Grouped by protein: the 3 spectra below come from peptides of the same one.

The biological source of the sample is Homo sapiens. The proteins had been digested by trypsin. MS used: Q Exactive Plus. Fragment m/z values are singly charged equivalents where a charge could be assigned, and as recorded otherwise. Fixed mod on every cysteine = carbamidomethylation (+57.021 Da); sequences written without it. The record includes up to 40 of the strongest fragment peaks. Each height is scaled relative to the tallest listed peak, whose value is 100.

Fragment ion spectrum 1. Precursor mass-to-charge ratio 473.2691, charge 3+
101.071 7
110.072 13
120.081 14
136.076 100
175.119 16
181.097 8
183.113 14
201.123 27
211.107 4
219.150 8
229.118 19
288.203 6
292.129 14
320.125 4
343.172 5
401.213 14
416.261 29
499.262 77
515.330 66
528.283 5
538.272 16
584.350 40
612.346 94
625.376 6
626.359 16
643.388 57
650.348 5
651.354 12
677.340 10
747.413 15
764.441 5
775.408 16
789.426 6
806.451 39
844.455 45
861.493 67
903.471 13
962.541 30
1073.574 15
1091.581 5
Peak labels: {"136.076": "Imm-Y", "612.346": "b_6", "499.262": "b_5", "515.330": "y_4", "643.388": "y_5", "584.350": "a_6", "806.451": "y_6", "416.261": "y_3", "201.123": "internal EV-CO", "229.118": "internal EV", "626.359": "y_5-NH3", "175.119": "y_1", "775.408": "b_7", "747.413": "a_7", "292.129": "internal YQ", "903.471": "b_8", "101.071": "Imm-Q", "288.203": "y_2", "789.426": "y_6-NH3", "343.172": "b_3", "211.107": "internal EV-H2O"}
First choice: RGEVGIYQVQLR (very strong)

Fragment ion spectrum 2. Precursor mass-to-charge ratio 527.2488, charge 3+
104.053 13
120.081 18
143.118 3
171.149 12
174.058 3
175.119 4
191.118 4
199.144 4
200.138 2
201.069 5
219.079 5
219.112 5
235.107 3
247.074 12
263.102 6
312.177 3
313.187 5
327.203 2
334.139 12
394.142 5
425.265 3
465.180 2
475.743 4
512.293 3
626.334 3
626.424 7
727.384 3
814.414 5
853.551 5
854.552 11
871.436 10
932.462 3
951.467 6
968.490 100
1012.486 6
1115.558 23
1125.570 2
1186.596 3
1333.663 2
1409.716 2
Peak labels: {"968.490": "y_9", "1115.558": "y_10", "120.081": "Imm-F", "104.053": "Imm-M", "334.139": "internal DFA", "247.074": "b_2", "871.436": "y_8", "951.467": "y_9-NH3", "263.102": "internal DF", "219.079": "a_2", "219.112": "internal FA", "394.142": "b_3", "814.414": "y_7", "475.743": "y_9-H2O++", "191.118": "internal FA-CO", "175.119": "y_1", "626.334": "y_5", "512.293": "y_4", "235.107": "internal DF-CO", "727.384": "y_6", "1186.596": "y_11", "312.177": "y_2", "425.265": "y_3", "465.180": "b_4", "1333.663": "y_12"}
First choice: MDFAFPGSTNSLHR (very strong)

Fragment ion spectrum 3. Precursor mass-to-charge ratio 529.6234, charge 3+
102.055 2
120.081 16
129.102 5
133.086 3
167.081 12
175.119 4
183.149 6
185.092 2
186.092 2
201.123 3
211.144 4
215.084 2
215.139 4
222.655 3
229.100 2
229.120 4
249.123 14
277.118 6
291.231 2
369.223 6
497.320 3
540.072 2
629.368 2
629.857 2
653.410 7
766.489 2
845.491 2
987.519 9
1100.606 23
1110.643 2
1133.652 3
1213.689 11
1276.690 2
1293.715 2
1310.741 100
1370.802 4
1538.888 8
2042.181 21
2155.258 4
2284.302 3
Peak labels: {"1310.741": "y_11", "1100.606": "y_9", "120.081": "Imm-F", "249.123": "a_2", "1213.689": "y_10", "987.519": "y_8", "183.149": "internal PL-CO", "277.118": "b_2", "211.144": "internal PL", "229.120": "internal LD", "175.119": "y_1", "222.655": "y_3++", "201.123": "internal LD-CO", "102.055": "Imm-E", "1293.715": "y_11-NH3"}
First choice: FEPLLGEELDLRR (very strong)

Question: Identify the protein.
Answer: Integrin beta-4 (ITGB4, P16144).